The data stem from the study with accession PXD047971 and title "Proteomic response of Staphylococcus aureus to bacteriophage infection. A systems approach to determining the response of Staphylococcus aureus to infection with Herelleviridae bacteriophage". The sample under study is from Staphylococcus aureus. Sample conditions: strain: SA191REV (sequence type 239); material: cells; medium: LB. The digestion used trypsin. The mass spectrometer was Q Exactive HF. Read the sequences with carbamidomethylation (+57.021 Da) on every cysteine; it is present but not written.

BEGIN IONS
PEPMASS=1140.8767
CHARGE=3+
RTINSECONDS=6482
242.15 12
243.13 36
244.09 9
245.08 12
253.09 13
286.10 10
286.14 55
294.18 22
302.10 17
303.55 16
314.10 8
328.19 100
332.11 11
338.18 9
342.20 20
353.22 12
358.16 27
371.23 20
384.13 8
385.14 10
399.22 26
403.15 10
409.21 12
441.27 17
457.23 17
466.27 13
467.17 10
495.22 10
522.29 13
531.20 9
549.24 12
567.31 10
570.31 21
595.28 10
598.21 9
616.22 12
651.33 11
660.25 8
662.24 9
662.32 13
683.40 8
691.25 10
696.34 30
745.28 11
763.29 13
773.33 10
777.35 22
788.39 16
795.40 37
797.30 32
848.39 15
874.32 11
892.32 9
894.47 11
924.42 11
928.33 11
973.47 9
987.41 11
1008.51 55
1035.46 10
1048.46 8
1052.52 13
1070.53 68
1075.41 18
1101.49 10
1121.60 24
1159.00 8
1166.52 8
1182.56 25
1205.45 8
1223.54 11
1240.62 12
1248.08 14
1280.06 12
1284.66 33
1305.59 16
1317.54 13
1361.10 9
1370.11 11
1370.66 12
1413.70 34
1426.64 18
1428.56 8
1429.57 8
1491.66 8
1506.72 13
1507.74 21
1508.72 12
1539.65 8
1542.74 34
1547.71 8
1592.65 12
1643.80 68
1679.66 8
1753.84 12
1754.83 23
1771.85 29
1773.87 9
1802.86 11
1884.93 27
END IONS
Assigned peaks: y2 = 294.18; y3 = 409.21; y4 = 522.29; y5 = 651.33; y6 = 788.39; y8 = 973.47; y9 = 1070.53; y11 = 1240.62; y13 = 1506.72; y14 = 1643.80; b3 = 328.19; b4 = 441.27; b5 = 570.31; b6 = 683.40; y9-H2O = 1052.52; y24-NH3^2 = 1361.10; VLE internal = 342.20; LED internal = 358.16; HEID internal = 495.22; PGQHE internal = 549.24; PGQHEI internal = 662.32; y13 13C = 1507.74
Rank 1: DIVLELEDMGFDIEASHHEVAPGQHEIDFK 0.90
Chemical formula: C151H226N38O51S
Explained intensity: 30%
Backbone bonds with an ion: 14 of 29
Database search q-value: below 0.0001
Observed mass: 3419.608 Da
Order not shown by the fragments: D1-V3, E7-S16, H18-E19, V20-A21, G23-Q24, F29-K30